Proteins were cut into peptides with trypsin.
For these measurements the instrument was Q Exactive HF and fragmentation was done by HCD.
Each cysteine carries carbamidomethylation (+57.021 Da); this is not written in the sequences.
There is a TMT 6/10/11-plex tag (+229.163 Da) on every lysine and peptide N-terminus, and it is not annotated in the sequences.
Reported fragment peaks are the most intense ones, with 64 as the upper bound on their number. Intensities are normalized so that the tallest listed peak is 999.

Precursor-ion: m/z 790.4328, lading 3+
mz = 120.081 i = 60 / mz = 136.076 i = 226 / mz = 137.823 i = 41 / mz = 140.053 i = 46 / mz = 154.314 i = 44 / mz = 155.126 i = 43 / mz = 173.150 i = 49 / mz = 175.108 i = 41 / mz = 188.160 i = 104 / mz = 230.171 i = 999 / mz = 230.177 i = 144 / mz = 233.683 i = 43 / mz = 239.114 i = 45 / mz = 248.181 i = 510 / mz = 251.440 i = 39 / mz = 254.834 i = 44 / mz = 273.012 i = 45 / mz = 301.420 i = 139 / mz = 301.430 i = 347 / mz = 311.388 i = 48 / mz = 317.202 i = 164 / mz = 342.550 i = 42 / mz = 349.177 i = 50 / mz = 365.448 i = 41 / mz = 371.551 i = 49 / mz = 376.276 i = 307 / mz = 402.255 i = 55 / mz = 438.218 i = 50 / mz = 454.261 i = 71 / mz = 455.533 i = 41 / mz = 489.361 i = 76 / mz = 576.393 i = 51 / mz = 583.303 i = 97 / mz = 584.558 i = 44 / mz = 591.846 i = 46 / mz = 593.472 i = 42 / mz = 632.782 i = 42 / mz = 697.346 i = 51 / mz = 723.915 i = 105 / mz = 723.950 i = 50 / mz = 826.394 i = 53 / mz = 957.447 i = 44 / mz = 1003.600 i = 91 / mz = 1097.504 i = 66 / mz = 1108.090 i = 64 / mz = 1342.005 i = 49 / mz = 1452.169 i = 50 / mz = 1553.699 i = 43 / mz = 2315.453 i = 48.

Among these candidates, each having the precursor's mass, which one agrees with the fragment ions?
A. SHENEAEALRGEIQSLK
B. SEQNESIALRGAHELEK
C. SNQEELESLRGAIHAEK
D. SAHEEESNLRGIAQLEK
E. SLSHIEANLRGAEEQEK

A
Matched b and y ions per candidate: 11 for A, 2 for B, 2 for C, 2 for D and 2 for E.

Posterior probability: 99%
Explained peaks: 376.276 = y1+ | 489.361 = y2+ | 576.393 = y3+ | 1003.600 = y7+ | 317.202 = b1+ | 454.261 = b2+ | 583.303 = b3+ | 697.346 = b4+ | 349.177 = b4++ | 826.394 = b5+ | 1097.504 = b8+ | 230.171 = intact tag